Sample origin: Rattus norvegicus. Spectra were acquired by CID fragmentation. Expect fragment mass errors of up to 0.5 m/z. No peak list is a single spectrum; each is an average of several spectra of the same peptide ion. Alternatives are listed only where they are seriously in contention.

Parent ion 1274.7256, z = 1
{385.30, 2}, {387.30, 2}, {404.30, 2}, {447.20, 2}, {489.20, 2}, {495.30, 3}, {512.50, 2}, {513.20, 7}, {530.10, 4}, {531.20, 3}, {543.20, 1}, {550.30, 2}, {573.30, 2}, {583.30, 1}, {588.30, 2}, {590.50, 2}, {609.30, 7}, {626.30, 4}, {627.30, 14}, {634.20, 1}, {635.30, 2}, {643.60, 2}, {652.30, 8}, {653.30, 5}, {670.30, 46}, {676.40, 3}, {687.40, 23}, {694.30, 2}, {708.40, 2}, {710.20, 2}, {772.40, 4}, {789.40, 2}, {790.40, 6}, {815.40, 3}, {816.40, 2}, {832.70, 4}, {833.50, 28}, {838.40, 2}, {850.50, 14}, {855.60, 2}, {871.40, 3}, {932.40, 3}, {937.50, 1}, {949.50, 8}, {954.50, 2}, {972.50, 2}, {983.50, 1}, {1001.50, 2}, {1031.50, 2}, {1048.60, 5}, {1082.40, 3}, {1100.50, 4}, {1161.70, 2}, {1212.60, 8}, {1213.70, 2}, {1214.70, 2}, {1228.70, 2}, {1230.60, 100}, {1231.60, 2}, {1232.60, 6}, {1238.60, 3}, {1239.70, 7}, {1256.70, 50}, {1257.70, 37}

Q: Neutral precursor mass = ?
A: By the relation M = (m/z − 1.00728) × 1, M is 1273.718 Da.

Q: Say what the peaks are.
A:
670.30 → y5-NH3
687.40 → y5
833.50 → y6-NH3
850.50 → y6
949.50 → y7
1048.60 → y8
1256.70 → parent-H2O

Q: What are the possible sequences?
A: LLVVYPWTQR
Estimated probability: 99%

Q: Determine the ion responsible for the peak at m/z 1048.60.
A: m/z 1048.60: y8, the last 8 residues (VVYPWTQR), charge 1+.

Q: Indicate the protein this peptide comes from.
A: Hemoglobin subunit beta-2 (P11517), residues 32 to 41; number of other genes with the same peptide: 1.